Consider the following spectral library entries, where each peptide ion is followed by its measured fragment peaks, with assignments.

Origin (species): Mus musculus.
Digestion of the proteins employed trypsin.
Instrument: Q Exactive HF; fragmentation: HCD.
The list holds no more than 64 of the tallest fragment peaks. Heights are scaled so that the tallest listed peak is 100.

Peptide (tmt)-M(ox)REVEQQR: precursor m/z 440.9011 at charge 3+
1. (120.081 4)
2. (134.979 4)
3. (140.959 6)
4. (158.092 14) (y1-NH3)
5. (162.951 4)
6. (171.076 4)
7. (175.119 44) (y1)
8. (183.113 5)
9. (208.153 10)
10. (226.118 4)
11. (227.103 6)
12. (230.170 18) (whole tag)
13. (235.158 7)
14. (240.098 9)
15. (248.181 100)
16. (248.187 9)
17. (268.140 4)
18. (269.124 7)
19. (282.995 5)
20. (284.877 13)
21. (284.959 10)
22. (285.681 10)
23. (286.151 8) (y2-NH3)
24. (299.679 5)
25. (301.429 9)
26. (302.887 26)
27. (303.177 8) (y2)
28. (304.206 8)
29. (313.207 7)
30. (330.234 11)
31. (335.215 4)
32. (366.189 4)
33. (380.155 4)
34. (380.870 4)
35. (380.883 7)
36. (396.199 4)
37. (399.737 7)
38. (413.225 4) (y3-H2O)
39. (413.734 10)
40. (414.209 8) (y3-NH3)
41. (419.568 18) (precursor-CH4SO^3)
42. (423.211 3)
43. (424.286 4)
44. (431.236 24) (y3)
45. (452.282 12)
46. (463.766 7)
47. (472.749 8) (y7^2)
48. (477.764 4)
49. (500.251 7)
50. (525.241 5)
51. (542.268 10) (y4-H2O)
52. (543.251 5) (y4-NH3)
53. (550.285 4)
54. (550.787 4)
55. (551.790 7)
56. (553.329 11)
57. (560.278 27) (y4)
58. (572.301 7)
59. (581.324 27)
60. (659.347 15) (y5)
61. (680.391 6)
62. (713.358 7)
63. (788.389 10) (y6)
64. (809.434 5)
Certainty: almost certain, 99%

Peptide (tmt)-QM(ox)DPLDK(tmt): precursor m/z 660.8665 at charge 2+
1. (134.993 2)
2. (136.076 2)
3. (155.081 3)
4. (158.092 2)
5. (171.077 4)
6. (173.150 7)
7. (175.119 24)
8. (176.160 8)
9. (186.153 5)
10. (188.160 6)
11. (212.103 5)
12. (229.167 2)
13. (230.170 100) (whole tag)
14. (230.177 11)
15. (247.197 5)
16. (248.181 23)
17. (248.187 2)
18. (269.125 4)
19. (273.119 2)
20. (273.212 8)
21. (301.207 2)
22. (301.243 2)
23. (301.427 10)
24. (326.146 2)
25. (326.171 3) (int DPL)
26. (330.233 23) (a1)
27. (330.270 2)
28. (358.228 27) (b1)
29. (376.275 57) (y1)
30. (402.255 2)
31. (430.250 6)
32. (441.266 8) (b2-CH4SO)
33. (484.308 4)
34. (491.303 13) (y2)
35. (502.282 9)
36. (517.273 5)
37. (539.267 2)
38. (543.313 4)
39. (545.313 6)
40. (546.323 5)
41. (556.293 76) (b3-CH4SO)
42. (586.340 9)
43. (593.827 2)
44. (604.277 4)
45. (604.386 2) (y3)
46. (620.289 4) (b3)
47. (620.312 6)
48. (628.180 4)
49. (628.867 25) (precursor-CH4SO^2)
50. (629.317 3)
51. (657.378 2)
52. (658.399 3)
53. (699.424 5)
54. (701.440 69) (y4)
55. (703.345 3)
56. (714.399 2)
57. (723.351 2)
58. (725.306 2)
59. (816.466 5) (y5)
60. (881.457 12) (b6-CH4SO)
61. (899.504 5) (y6-CH4SO)
62. (1098.600 8)
63. (1099.600 9)
64. (1101.608 7)
Certainty: almost certain, 99%

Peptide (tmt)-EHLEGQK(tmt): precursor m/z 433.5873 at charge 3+
1. (141.066 3)
2. (154.947 3)
3. (158.093 2) (int GQ-CO)
4. (169.061 6)
5. (173.150 3)
6. (175.119 5)
7. (175.156 2)
8. (176.160 3)
9. (186.088 3) (int GQ)
10. (186.153 2)
11. (188.160 3)
12. (202.082 2)
13. (213.832 6)
14. (213.838 1)
15. (215.139 5) (int LE-CO)
16. (224.934 2)
17. (225.637 3)
18. (229.167 1)
19. (229.186 2)
20. (230.170 52) (whole tag)
21. (230.177 6)
22. (234.642 20)
23. (243.134 1) (int LE)
24. (247.197 4)
25. (248.181 15)
26. (248.187 1)
27. (248.639 10) (b2^2)
28. (251.150 2) (int HL)
29. (264.155 1)
30. (291.184 2)
31. (294.156 4)
32. (301.428 2)
33. (305.181 2) (b3^2)
34. (313.243 1)
35. (331.217 21) (a1)
36. (331.254 1)
37. (345.197 3)
38. (358.209 1)
39. (359.212 78) (b1)
40. (376.275 34) (y1)
41. (452.281 3)
42. (459.240 3)
43. (468.277 36) (a2)
44. (477.258 2)
45. (487.308 10) (y2-NH3)
46. (495.269 3)
47. (496.272 100) (b2)
48. (504.334 7) (y2)
49. (532.293 3)
50. (544.330 4) (y3-NH3)
51. (560.288 3)
52. (561.356 29) (y3)
53. (581.360 3) (a3)
54. (602.363 3)
55. (609.355 5) (b3)
56. (672.388 8) (y4-H2O)
57. (690.399 13) (y4)
58. (738.398 2) (b4)
59. (803.483 1) (y5)
Certainty: almost certain, 99%

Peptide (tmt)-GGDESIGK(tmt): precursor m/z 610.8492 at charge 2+
1. (125.347 3)
2. (125.933 2)
3. (136.076 2)
4. (139.967 3)
5. (154.108 3)
6. (156.114 3)
7. (156.120 3)
8. (157.117 7)
9. (173.150 7)
10. (175.119 8)
11. (176.160 2)
12. (178.054 3)
13. (186.153 8)
14. (188.160 11)
15. (219.391 2)
16. (221.096 4)
17. (221.161 2)
18. (228.155 3)
19. (230.170 100) (whole tag)
20. (230.176 5)
21. (246.166 2)
22. (248.181 67)
23. (248.187 5)
24. (259.197 4) (a1)
25. (277.171 2)
26. (279.178 2)
27. (287.191 18) (b1)
28. (287.199 2)
29. (301.430 17)
30. (302.114 2)
31. (305.202 2)
32. (344.213 8) (b2)
33. (350.194 2)
34. (359.213 4)
35. (362.224 3)
36. (376.276 11) (y1)
37. (384.602 2)
38. (387.255 8)
39. (407.989 2)
40. (433.297 26) (y2)
41. (459.240 52) (b3)
42. (531.596 2)
43. (546.381 9) (y3)
44. (560.288 4) (a4)
45. (588.283 18) (b4)
46. (596.200 3)
47. (620.286 4)
48. (633.414 18) (y4)
49. (647.319 11) (a5)
50. (651.052 2)
51. (675.314 29) (b5)
52. (725.193 3)
53. (725.225 2)
54. (760.405 14) (a6)
55. (762.456 9) (y5)
56. (788.398 11) (b6)
57. (845.422 3) (b7)
58. (863.432 8)
59. (991.526 7)
60. (1048.552 4)
61. (1062.563 12)
62. (1063.563 20)
63. (1065.351 2)
64. (1065.573 23)
Certainty: almost certain, 99%

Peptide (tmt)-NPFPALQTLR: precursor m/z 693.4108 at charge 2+
1. (120.081 4) (F immonium)
2. (133.086 4)
3. (141.102 4)
4. (154.415 4)
5. (155.089 4)
6. (158.093 4) (y1-NH3)
7. (169.097 9)
8. (173.150 5)
9. (175.119 32) (y1)
10. (175.144 5)
11. (176.160 7)
12. (182.843 4)
13. (183.679 4)
14. (187.144 5)
15. (187.385 4)
16. (188.160 4)
17. (194.400 4)
18. (199.439 4)
19. (212.103 5)
20. (217.133 7)
21. (225.150 4)
22. (230.170 100) (whole tag)
23. (245.129 5)
24. (247.198 5)
25. (248.181 40)
26. (267.182 4)
27. (282.181 7) (int PAL)
28. (288.202 5) (y2)
29. (299.192 4)
30. (301.423 51)
31. (301.434 9)
32. (316.218 19) (a1)
33. (323.909 15)
34. (325.118 6)
35. (333.529 4)
36. (344.212 40) (b1)
37. (376.276 5)
38. (389.251 6) (y3)
39. (410.239 14) (int PALQ)
40. (410.962 4)
41. (413.217 5) (int PFPA)
42. (441.265 9) (b2)
43. (460.333 4)
44. (490.256 4)
45. (493.277 5)
46. (538.207 4)
47. (544.747 4)
48. (560.339 8) (a3)
49. (588.334 17) (b3)
50. (726.164 17)
51. (726.200 8)
52. (746.137 4)
53. (756.424 6) (b5)
54. (798.482 22) (y7)
55. (869.508 5) (b6)
56. (1042.606 6) (y9)
57. (1043.605 7) (y9 M+1)
58. (1156.462 4)
59. (1156.646 4)
60. (1159.922 4)
61. (1211.655 4)
62. (1228.685 5)
63. (1230.693 4)
64. (1231.689 7)
Certainty: almost certain, 99%